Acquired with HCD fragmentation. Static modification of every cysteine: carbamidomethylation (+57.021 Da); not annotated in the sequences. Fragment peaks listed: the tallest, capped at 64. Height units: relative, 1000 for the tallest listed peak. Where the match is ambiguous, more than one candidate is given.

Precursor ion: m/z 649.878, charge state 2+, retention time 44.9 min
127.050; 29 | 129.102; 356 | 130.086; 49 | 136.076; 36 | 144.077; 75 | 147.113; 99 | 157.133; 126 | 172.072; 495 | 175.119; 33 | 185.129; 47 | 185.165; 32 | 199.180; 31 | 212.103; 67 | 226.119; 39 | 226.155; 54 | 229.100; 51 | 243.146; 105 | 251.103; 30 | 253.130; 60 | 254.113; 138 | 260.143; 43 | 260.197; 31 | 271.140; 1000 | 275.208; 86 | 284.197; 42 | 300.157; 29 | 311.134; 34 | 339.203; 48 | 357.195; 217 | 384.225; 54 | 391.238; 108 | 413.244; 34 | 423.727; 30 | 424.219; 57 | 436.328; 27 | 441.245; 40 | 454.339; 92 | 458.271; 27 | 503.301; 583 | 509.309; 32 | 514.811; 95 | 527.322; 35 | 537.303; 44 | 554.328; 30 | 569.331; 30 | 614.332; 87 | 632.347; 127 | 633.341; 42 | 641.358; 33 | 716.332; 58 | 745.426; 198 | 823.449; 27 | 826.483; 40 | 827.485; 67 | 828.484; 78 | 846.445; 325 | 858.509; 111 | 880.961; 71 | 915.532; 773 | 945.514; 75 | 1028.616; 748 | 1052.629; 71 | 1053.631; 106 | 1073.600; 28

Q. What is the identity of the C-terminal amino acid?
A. Lysine [K].

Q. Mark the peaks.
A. 147.11 = y(1), 275.21 = y(2), 503.30 = y(4), 632.35 = y(5), 745.43 = y(6), 858.51 = y(7), 915.53 = y(8), 458.27 = y(8)++, 1028.62 = y(9), 514.81 = y(9)++, 172.07 = b(2), 271.14 = b(3), 384.23 = b(4), 441.25 = b(5), 554.33 = b(6), 129.10 = y(1)-H2O, 130.09 = y(1)-NH3, 614.33 = y(5)-H2O, 253.13 = b(3)-H2O, 254.11 = b(3)-NH3, 424.22 = b(5)-NH3, 537.30 = b(6)-NH3, 144.08 = a(2), 243.15 = a(3), 229.10 = int(PM), 260.14 = int(MK), 284.20 = int(IGL), 357.20 = int(PMK)

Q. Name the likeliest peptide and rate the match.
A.
1. NGVIGLLEPMKK [secure, 99%]

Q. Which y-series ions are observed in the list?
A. y1, y2, y4, y5, y6, y7, y8 and y9.

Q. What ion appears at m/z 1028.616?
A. m/z 1028.616 is due to y(9), that is, the last 9 residues (IGLLEPMKK), charge 1+.

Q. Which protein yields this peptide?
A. Regulator of chromosome condensation (RCC1, P18754), residues 150 to 161.